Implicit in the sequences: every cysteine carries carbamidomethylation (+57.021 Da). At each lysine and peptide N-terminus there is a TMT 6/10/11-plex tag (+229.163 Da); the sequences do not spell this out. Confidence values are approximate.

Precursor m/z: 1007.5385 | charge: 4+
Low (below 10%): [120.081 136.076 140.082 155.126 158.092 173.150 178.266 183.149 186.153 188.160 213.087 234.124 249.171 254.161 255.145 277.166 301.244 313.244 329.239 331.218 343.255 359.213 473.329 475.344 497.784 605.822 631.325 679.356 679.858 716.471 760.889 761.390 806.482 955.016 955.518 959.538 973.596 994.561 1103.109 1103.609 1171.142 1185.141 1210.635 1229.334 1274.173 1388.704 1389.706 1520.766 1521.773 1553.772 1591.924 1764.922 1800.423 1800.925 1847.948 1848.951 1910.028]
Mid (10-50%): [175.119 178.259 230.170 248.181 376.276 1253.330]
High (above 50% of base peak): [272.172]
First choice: EKYDTDFYVLDKYPLAVRPFYTMPDPR [90%]
Mass error: +1.0 ppm
Share of listed intensity explained: 63%
Backbone bonds with an ion: 10 of 26
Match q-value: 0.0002
Measured neutral mass: 4026.125 Da
Order taken from the database: Y3-D4, T5-D6, V9-D11, Y13-D25
Marked peaks: 120.081 is imm F, 136.076 is imm Y, 158.092 is y1-NH3, 175.119 is y1, 213.087 is PD internal, 230.170 is cleaved tag, 254.161 is y2-H2O, 255.145 is y2-NH3, 272.172 is y2, 331.218 is a1, 359.213 is b1, 497.784 is b4²⁺, 605.822 is b6²⁺, 679.356 is b7²⁺, 679.858 is b7²⁺ M+1, 716.471 is b2, 760.889 is b8²⁺, 761.390 is b8²⁺ M+1, 994.561 is b4, 1103.109 is b12²⁺, 1103.609 is b12²⁺ M+1, 1210.635 is b6, 1520.766 is b8, 1847.948 is b11, 1848.951 is b11 M+1

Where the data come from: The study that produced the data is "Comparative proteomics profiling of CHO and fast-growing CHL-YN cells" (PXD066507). Derived from Cricetulus griseus. Conditions of this sample: tmt channels: CHO-K1-IgG cells, CHL-YN-IgG cells, lung tissue (triplicates); fraction: 12. Proteins were digested with trypsin. The instrument was Orbitrap Fusion Lumos, and the fragmentation method was HCD.